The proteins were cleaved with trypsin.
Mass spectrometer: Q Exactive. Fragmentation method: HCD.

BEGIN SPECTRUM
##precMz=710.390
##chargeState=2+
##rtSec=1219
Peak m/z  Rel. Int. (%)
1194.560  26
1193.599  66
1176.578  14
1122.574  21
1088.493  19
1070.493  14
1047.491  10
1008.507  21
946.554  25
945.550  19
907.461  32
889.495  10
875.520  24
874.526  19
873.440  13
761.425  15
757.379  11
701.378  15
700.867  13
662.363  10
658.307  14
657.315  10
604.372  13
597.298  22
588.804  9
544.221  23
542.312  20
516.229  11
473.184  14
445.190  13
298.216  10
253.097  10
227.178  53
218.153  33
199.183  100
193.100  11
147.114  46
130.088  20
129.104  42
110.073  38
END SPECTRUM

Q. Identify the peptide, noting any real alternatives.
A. LIANTGMDTDKIK (confidence 0.99)

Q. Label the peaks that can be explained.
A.
147.114: y1
604.372: y5
907.461: y8
1008.507: y9
1122.574: y10
1193.599: y11
597.298: y11^2
227.178: b2
298.216: b3
701.378: b7
129.104: y1-H2O
130.088: y1-NH3
1176.578: y11-NH3
199.183: a2

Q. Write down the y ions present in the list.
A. y1, y5, y8, y9, y10 and y11.

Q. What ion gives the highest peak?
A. Peak at m/z 199.183, assigned a2: the first 2 residues (LI), charge 1+, minus CO.

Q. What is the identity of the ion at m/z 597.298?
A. What appears at m/z 597.298 is y11^2, namely the last 11 residues (ANTGMDTDKIK), charge 2+.

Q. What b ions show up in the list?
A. b2, b3 and b7.